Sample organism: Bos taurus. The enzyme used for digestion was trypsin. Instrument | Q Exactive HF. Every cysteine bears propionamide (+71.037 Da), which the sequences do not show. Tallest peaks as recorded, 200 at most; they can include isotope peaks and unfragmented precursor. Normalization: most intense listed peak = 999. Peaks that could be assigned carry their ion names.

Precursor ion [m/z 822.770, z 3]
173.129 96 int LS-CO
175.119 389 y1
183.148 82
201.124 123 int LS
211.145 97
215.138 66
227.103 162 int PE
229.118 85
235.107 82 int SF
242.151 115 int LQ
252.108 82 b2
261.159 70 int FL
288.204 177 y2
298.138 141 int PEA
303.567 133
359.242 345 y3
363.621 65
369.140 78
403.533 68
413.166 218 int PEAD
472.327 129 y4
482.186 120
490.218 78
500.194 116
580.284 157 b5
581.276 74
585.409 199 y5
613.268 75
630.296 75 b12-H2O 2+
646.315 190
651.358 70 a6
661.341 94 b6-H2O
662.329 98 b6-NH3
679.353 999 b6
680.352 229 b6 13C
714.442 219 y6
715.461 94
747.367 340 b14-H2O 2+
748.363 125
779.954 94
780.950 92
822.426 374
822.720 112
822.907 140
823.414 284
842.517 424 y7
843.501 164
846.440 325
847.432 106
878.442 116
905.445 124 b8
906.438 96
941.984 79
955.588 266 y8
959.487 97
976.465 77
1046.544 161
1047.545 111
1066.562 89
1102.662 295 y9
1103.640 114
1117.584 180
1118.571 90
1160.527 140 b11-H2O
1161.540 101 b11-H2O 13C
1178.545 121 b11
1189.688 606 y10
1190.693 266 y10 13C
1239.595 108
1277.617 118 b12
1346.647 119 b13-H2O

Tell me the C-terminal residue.
It is arginine (R).

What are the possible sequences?
HNLSQVPEADSVSFLQELLALR [99%]

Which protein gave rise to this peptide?
E3 ubiquitin-protein ligase TRIM47 (TRIM47, A0A3Q1MC04), residues 355 to 376.

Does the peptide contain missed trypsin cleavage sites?
No missed cleavages.

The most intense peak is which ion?
Assignment for m/z 679.353: b6, i.e. the first 6 residues (HNLSQV), charge 1+.